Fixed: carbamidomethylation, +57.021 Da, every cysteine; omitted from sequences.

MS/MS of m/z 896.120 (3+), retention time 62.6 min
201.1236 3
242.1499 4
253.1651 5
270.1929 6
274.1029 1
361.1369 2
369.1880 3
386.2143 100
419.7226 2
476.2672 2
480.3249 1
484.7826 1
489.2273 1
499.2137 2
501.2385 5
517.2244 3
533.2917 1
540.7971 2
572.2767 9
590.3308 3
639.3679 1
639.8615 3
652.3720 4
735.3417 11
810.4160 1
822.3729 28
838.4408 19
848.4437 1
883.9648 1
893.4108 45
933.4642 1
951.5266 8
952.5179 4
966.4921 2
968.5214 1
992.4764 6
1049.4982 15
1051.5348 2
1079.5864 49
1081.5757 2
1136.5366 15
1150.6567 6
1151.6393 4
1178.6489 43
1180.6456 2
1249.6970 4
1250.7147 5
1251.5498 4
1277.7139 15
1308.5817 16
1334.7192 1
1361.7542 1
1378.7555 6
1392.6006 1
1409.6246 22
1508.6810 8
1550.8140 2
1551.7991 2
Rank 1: LRPLGDGELQVVTGDSGVASYADPGGR
Conf.: almost certain
Matched intensity: 90% | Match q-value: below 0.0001 | Species: Sordaria macrospora | Neutral mass: 2685.338 Da
Labelled peaks: 386.2143 = y(4) | 1079.5864 = b(10) | 893.4108 = y(9) | 1178.6489 = b(11) | 822.3729 = y(8) | 1409.6246 = y(15) | 838.4408 = b(8) | 1308.5817 = y(14) | 1277.7139 = b(12) | 1049.4982 = y(11) | 1136.5366 = y(12) | 735.3417 = y(7) | 572.2767 = y(6) | 951.5266 = b(9) | 1508.6810 = y(16) | 1378.7555 = b(13) | 1150.6567 = a(11) | 270.1929 = b(2) | 992.4764 = y(10) | 253.1651 = b(2)-NH3 | 501.2385 = y(5) | 1251.5498 = y(13) | 242.1499 = LQ internal | 652.3720 = b(6) | 201.1236 = VT internal | 369.1880 = y(4)-NH3 | 1550.8140 = b(15) | 361.1369 = TGDS internal | 476.2672 = b(9) 2+ | 419.7226 = b(8) 2+ | 274.1029 = TGD internal | 639.3679 = b(12) 2+ | 1392.6006 = y(15)-NH3 | 810.4160 = b(16)-H2O 2+ | 1361.7542 = b(13)-NH3 | 480.3249 = b(4)

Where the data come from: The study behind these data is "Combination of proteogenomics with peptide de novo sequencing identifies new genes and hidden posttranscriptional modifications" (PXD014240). The analysed material came from Sordaria macrospora. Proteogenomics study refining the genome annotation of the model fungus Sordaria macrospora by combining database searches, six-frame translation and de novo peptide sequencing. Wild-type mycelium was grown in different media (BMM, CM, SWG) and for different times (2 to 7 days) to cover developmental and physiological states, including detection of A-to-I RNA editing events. Sample conditions: strain: R19027 (wild type); genotype: wild type; genome: PRJNA391581; material: mycelium; time: 7 days; medium: BMM liquid medium; method: trypsin digestion, pH 8. Protease for the digest: trypsin.